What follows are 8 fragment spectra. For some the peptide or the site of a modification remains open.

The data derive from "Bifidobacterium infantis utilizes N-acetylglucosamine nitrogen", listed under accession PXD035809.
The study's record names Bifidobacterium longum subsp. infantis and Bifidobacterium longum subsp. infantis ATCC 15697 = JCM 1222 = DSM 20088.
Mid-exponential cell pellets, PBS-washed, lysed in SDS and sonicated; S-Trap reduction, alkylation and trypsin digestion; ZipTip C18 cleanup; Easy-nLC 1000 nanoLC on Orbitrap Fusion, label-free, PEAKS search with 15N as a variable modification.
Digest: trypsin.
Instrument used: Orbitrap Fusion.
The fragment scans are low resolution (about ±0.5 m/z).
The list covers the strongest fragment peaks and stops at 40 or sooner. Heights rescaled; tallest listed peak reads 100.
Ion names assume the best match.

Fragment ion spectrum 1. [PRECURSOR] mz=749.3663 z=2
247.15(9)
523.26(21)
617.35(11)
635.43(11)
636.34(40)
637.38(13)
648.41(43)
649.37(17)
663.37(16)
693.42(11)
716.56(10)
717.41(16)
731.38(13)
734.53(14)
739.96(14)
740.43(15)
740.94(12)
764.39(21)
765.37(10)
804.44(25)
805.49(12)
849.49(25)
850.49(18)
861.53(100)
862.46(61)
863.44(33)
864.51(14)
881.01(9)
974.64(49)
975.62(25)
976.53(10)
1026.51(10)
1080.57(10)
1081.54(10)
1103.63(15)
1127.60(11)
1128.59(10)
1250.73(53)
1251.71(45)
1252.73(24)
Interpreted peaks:
- y6, 663.37
- y7 +T, 764.39
- y8 +V, 863.44
- y9 +Y, 1026.51
- y10 +T, 1127.60
- b5, 635.43
- b6 +V, 734.53
- b5-H2O, 617.35
- b6-H2O, 716.56
- p-H2O²⁺, 740.43
- y7 M+1, 765.37
- y8 M+1, 864.51
Peptide call: AWLTYVTSDEGQK
ID confidence: fairly high
Other candidates: none found
Mass error: +2.2 ppm

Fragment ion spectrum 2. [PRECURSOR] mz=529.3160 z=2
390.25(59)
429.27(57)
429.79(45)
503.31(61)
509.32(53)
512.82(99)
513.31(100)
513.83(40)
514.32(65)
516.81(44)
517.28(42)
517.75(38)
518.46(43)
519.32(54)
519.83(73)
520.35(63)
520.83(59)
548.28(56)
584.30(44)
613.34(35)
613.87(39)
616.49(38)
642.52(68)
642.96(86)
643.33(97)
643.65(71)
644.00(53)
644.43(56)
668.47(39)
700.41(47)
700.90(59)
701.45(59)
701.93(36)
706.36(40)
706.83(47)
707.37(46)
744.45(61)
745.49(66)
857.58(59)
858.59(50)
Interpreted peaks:
- y3 +QDK, 390.25
- y4 +L, 503.31
- y5 +L, 616.49
- y6 +Q, 744.45
- y7 +I, 857.58
- b6, 668.47
- p-H2O²⁺, 520.35
Peptide call: SLIQLLQDK
ID confidence: high
Other candidates: none found
Mass error: -0.4 ppm

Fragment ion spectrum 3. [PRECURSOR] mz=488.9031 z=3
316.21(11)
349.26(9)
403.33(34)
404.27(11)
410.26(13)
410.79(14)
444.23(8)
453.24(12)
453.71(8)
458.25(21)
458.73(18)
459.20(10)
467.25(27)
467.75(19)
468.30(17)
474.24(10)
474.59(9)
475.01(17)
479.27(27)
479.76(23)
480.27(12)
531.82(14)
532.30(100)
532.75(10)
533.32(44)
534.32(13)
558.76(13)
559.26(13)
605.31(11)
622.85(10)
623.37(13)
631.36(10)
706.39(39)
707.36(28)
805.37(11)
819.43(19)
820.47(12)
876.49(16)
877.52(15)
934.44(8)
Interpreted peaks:
- y3 +IDR, 403.33
- y4 +E, 532.30
- y5 +V, 631.36
- y5²⁺, 316.21
- y10²⁺, 558.76
- y11²⁺ +K, 622.85
- b3 +GYK, 349.26
- b9²⁺, 467.25
- b10²⁺ +E, 531.82
- y3 M+1, 404.27
Peptide call: GYKPGDESVEIDR
ID confidence: fairly high
Other candidates: none found
Mass error: -1.2 ppm

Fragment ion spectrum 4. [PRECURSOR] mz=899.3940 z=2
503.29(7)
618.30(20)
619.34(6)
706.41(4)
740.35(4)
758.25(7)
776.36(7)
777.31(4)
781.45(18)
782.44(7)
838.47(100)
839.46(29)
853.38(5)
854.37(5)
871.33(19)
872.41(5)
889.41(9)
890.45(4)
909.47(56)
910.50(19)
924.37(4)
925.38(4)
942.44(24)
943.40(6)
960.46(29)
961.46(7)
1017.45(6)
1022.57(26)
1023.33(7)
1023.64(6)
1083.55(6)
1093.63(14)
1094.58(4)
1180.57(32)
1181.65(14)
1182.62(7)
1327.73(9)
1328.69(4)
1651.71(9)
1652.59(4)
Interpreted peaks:
- y4, 503.29
- y6 +YD, 781.45
- y7 +G, 838.47
- y8 +A, 909.47
- y9 +I, 1022.57
- y10 +A, 1093.63
- y12 +FS, 1327.73
- b7, 776.36
- b8 +I, 889.41
- b9 +A, 960.46
- b10 +G, 1017.45
- b15, 1651.71
- b7-H2O, 758.25
- b8-H2O, 871.33
- b9-H2O, 942.44
- b5 or y5, 618.30
- y11 or b11, 1180.57
- b7 M+1, 777.31
- y6 M+1, 782.44
- y7 M+1, 839.46
- y8 M+1, 910.50
- b9-H2O M+1, 943.40
- b9 M+1, 961.46
- y10 M+1, 1094.58
- y12 M+1, 1328.69
- b15 M+1, 1652.59
Peptide call: C[+45.9877]SSFFSAIAGYDDLQK
ID confidence: fairly high
Other candidates: none found

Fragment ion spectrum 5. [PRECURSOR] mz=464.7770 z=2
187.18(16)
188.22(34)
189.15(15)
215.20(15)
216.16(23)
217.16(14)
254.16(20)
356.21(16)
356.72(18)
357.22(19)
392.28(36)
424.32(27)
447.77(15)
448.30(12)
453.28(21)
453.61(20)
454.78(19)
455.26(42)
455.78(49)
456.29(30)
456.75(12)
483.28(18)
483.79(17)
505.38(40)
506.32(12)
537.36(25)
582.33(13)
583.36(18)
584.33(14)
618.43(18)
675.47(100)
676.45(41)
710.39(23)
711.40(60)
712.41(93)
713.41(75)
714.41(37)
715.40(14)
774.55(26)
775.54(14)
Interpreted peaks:
- y4, 392.28
- y5 +I, 505.38
- y6 +L, 618.43
- y7 +G, 675.47
- y8 +V, 774.55
- b3 +GPV, 254.16
- b5 +GL, 424.32
- b6 +I, 537.36
- p-H2O²⁺, 455.78
- y5 M+1, 506.32
- y7 M+1, 676.45
- y8 M+1, 775.54
Peptide call: GPVGLIGSTK
ID confidence: high
Other candidates: none found
Mass error: +0.6 ppm

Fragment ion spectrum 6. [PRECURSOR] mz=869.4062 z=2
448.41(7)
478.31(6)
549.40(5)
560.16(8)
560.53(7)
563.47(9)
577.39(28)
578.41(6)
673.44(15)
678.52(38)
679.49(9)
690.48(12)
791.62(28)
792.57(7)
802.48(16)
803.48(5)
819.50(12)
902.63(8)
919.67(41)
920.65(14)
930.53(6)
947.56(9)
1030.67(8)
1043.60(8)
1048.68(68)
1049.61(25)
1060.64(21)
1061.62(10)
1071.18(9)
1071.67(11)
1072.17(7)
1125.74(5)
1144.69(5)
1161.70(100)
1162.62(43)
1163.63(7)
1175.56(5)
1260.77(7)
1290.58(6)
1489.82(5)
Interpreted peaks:
- y4, 448.41
- y5 +D, 563.47
- y6 +D, 678.52
- y7 +I, 791.62
- y8 +Q, 919.67
- y9 +E, 1048.68
- y10 +L, 1161.70
- y11 +V, 1260.77
- y13 +DN, 1489.82
- b4, 478.31
- b5 +V, 577.39
- b6 +L, 690.48
- b7 +E, 819.50
- b8 +Q, 947.56
- b9 +I, 1060.64
- b10 +D, 1175.56
- b11 +D, 1290.58
- y8-NH3, 902.63
- y9-H2O, 1030.67
- y10-NH3, 1144.69
- b5-NH3, 560.53
- b6-NH3, 673.44
- b7-NH3, 802.48
- b8-NH3, 930.53
- b9-NH3, 1043.60
- a5, 549.40
- b5 M+1, 578.41
- y6 M+1, 679.49
- y7 M+1, 792.57
- b7-NH3 M+1, 803.48
- y8 M+1, 920.65
- y9 M+1, 1049.61
- b9 M+1, 1061.62
- y10 M+1, 1162.62
Peptide call: C[+45.9877]VDNVLEQIDDSTLK
ID confidence: fairly high
Other candidates: none found

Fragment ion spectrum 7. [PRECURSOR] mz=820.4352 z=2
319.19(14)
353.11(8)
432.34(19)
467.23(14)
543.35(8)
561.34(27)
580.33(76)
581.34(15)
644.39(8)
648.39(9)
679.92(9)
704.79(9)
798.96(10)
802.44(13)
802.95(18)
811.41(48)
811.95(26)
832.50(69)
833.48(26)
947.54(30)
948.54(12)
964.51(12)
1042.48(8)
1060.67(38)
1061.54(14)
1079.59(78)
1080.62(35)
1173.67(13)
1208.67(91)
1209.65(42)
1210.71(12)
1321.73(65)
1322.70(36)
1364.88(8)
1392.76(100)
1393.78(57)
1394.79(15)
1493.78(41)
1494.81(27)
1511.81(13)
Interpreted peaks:
- y3 +ATK, 319.19
- y4 +L, 432.34
- y5 +E, 561.34
- y7 +RD, 832.50
- y8 +D, 947.54
- y9 +I, 1060.67
- y10 +L, 1173.67
- y11²⁺ +N, 644.39
- y12²⁺ +A, 679.92
- b4, 353.11
- b5 +N, 467.23
- b6 +L, 580.33
- b9 +IDR, 964.51
- b10 +D, 1079.59
- b11 +E, 1208.67
- b12 +L, 1321.73
- b13 +A, 1392.76
- b14 +T, 1493.78
- y5-H2O, 543.35
- y14-NH3, 1511.81
- p-H2O²⁺, 811.41
- b6 M+1, 581.34
- y7 M+1, 833.48
- y8 M+1, 948.54
- b10 M+1, 1080.62
- b11 M+1, 1209.65
- b12 M+1, 1322.70
- b13 M+1, 1393.78
- b14 M+1, 1494.81
Peptide call: [-17.0265]-QAVANLIDRDELATK
ID confidence: high
Other candidates: none found
Mass error: -1.1 ppm

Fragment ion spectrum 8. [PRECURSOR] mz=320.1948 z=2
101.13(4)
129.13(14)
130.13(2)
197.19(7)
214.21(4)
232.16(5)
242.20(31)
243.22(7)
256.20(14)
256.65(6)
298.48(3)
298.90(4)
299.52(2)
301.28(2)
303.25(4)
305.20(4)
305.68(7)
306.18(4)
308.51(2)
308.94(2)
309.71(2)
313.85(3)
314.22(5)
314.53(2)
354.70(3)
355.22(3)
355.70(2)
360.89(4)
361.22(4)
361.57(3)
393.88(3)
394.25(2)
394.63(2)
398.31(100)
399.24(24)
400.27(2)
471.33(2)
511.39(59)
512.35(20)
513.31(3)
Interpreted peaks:
- y3 +GPK, 301.28
- y4 +P, 398.31
- y5 +I, 511.39
- y5²⁺, 256.20
- b2 +GA, 129.13
- b3 +I, 242.20
- a2, 101.13
- a3, 214.21
- y4 M+1, 399.24
- y5 M+1, 512.35
Peptide call: GAIPGPK
ID confidence: low
Other candidates: none found